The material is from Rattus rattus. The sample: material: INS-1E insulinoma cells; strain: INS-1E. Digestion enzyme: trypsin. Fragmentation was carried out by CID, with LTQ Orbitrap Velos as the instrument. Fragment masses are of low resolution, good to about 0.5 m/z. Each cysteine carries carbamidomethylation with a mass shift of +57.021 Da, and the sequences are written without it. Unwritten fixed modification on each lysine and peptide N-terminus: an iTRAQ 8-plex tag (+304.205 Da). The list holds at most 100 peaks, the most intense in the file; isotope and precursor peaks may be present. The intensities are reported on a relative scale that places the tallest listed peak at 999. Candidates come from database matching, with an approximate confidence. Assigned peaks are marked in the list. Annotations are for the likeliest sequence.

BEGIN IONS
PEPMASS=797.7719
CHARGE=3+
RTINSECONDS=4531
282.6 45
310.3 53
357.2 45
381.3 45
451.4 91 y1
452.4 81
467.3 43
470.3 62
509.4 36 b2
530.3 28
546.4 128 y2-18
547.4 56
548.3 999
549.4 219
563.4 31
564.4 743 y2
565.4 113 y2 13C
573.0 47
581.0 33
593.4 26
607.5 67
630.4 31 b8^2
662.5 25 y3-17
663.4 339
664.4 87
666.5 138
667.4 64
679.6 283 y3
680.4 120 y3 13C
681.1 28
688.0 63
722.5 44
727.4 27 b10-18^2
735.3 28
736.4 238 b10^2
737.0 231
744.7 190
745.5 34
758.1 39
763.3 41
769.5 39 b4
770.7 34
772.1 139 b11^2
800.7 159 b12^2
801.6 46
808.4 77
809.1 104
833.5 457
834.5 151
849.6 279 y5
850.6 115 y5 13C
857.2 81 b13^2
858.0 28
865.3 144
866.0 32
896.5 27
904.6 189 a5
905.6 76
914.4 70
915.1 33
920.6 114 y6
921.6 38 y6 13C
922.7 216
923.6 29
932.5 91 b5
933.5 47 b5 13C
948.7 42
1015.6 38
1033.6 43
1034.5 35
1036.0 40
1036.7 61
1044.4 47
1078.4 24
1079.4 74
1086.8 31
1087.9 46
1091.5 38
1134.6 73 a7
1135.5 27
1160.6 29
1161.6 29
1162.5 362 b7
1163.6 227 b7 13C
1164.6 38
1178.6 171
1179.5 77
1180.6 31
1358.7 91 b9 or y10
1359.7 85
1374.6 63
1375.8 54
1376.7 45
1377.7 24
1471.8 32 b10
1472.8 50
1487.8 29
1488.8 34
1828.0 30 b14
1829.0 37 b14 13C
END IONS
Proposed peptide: FGPYYTEPVIAGLDP[+15.9949]K - 20% or FGPYYTEP[+15.9949]VIAGLDPK - 15%
Observed mass: 2390.294 Da